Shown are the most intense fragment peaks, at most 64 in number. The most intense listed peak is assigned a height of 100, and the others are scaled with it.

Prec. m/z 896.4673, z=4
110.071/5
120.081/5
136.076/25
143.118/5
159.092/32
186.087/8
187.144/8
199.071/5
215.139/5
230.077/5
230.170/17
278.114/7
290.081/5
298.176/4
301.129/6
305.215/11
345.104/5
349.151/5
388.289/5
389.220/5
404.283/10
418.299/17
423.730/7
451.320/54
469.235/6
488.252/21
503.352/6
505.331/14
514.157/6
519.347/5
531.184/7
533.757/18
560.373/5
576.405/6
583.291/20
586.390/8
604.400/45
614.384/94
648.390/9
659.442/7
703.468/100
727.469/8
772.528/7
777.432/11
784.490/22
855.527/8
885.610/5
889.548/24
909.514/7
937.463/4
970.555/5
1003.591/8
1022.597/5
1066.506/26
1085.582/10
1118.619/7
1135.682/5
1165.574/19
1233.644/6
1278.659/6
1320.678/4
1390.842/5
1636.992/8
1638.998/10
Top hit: [TMTpro]-ISVVWNDDSSSTLTIYNANIDDAGIYK[TMTpro], 99%
Chemical formula: C147[13C]14H250N34[15N]4O53
Theoretical neutral mass: 3581.8387 Da
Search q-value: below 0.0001
Protein: Neural cell adhesion molecule 1 (NCAM1, P13591)
Location: 69-95
Species: Homo sapiens
Neutral mass: 3581.840 Da
Order not shown by the fragments: S10-I20
Matched peaks:
110.071/5 [none]
120.081/5 [none]
136.076/25 [imm Y]
143.118/5 [none]
159.092/32 [imm W]
186.087/8 [int(NA)]
187.144/8 [int(TL-CO)]
199.071/5 [none]
215.139/5 [int(TL)]
230.077/5 [int(ND)]
230.170/17 [none]
278.114/7 [int(YN)]
290.081/5 [none]
298.176/4 [none]
301.129/6 [int(WN)]
305.215/11 [intact tag]
345.104/5 [int(NDD)]
349.151/5 [int(YNA)]
388.289/5 [none]
389.220/5 [none]
404.283/10 [none]
418.299/17 [b1]
423.730/7 [none]
451.320/54 [y1]
469.235/6 [none]
488.252/21 [none]
503.352/6 [none]
505.331/14 [b2]
514.157/6 [none]
519.347/5 [none]
531.184/7 [int(WNDD)]
533.757/18 [none]
560.373/5 [none]
576.405/6 [a3]
583.291/20 [none]
586.390/8 [b3-H2O]
604.400/45 [b3]
614.384/94 [y2]
648.390/9 [none]
659.442/7 [none]
703.468/100 [b4]
727.469/8 [y3]
772.528/7 [none]
777.432/11 [none]
784.490/22 [y4]
855.527/8 [y5]
885.610/5 [none]
889.548/24 [b5]
909.514/7 [none]
937.463/4 [none]
970.555/5 [y6]
1003.591/8 [b6]
1022.597/5 [none]
1066.506/26 [none]
1085.582/10 [y7]
1118.619/7 [b7]
1135.682/5 [none]
1165.574/19 [none]
1233.644/6 [b8]
1278.659/6 [none]
1320.678/4 [b9]
1390.842/5 [none]
1636.992/8 [none]
1638.998/10 [none]

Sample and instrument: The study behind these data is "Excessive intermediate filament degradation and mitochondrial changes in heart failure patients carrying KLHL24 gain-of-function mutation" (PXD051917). The sample is from Homo sapiens. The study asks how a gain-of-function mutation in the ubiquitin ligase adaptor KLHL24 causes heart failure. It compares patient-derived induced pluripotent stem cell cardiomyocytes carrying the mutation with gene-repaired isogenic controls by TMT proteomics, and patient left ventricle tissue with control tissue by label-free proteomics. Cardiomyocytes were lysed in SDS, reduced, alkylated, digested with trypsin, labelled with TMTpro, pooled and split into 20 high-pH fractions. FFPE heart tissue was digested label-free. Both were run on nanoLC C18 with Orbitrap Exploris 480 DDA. Proteins were cut into peptides with trypsin. These are HCD spectra acquired on Orbitrap Exploris 480.